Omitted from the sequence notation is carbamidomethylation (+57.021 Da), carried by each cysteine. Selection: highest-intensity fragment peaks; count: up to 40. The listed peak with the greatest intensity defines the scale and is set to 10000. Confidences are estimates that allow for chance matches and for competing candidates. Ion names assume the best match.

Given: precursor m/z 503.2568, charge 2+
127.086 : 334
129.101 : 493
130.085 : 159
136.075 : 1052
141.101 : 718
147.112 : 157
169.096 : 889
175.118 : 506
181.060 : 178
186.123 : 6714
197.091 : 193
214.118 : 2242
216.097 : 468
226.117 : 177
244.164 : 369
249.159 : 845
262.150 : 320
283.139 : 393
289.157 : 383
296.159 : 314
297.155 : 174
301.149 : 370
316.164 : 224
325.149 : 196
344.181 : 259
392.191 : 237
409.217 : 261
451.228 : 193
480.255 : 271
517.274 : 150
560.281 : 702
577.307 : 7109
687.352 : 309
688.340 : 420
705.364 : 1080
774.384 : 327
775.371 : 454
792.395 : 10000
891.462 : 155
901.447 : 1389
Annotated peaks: y1 (175.118), y2 (262.150), y3 (409.217), y4 (480.255), y5 (577.307), y5++ (289.157), y6 (705.364), y7 (792.395), y8 (891.462), b2 (214.118), b3 (301.149), y3-NH3 (392.191), y5-NH3 (560.281), y6-H2O (687.352), y6-NH3 (688.340), y6-H2O++ (344.181), y7-H2O (774.384), y7-NH3 (775.371), b2-NH3 (197.091), b3-H2O (283.139), a2 (186.123), internal-PA-CO (141.101), internal-PA (169.096), internal-SQ (216.097), internal-QP (226.117), internal-QPA (297.155), internal-PAF (316.164)
Candidate: NVSQPAFSR
Match confidence: 99%
Mods: none
Molecular formula: C43H68N14O14
Calculated mass: 1004.5039 Da
Error: -4.9 ppm
Intensity explained: 86%
Backbone bonds with an ion: 8 of 8
Observed mass: 1004.499 Da

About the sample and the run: The protease here was trypsin. For these measurements the instrument was Orbitrap Fusion Lumos and fragmentation was done by HCD.